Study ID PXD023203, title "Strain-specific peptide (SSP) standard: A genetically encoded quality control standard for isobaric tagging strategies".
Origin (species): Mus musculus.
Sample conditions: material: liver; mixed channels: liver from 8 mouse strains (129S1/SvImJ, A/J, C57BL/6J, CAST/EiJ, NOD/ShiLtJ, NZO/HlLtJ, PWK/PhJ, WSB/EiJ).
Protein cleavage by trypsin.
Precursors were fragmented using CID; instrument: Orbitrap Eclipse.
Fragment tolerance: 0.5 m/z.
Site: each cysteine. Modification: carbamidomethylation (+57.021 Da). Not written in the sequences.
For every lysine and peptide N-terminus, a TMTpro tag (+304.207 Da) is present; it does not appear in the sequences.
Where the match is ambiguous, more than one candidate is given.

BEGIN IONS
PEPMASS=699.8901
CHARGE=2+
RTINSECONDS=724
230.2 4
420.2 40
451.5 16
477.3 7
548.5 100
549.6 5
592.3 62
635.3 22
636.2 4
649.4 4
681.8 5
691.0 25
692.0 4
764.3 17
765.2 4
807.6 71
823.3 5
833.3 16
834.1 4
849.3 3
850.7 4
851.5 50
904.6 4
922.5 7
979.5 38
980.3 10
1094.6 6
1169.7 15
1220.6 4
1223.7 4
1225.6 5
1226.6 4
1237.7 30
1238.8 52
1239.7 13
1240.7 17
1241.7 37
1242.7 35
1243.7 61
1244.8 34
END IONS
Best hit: QDSESPK, probability 0.60; alternatively DQSESPK, probability 0.10
Observed mass: 1397.766 Da
What each peak is (top candidate): 548.5 y2+ or b2+, 851.5 y5+, 691.0 parent-H2O++, 635.3 b3+ or y3+, 764.3 b4+ or y4+, 451.5 y1+, 833.3 b5-H2O+, 823.3 a5+, 834.1 b5-H2O+ M+1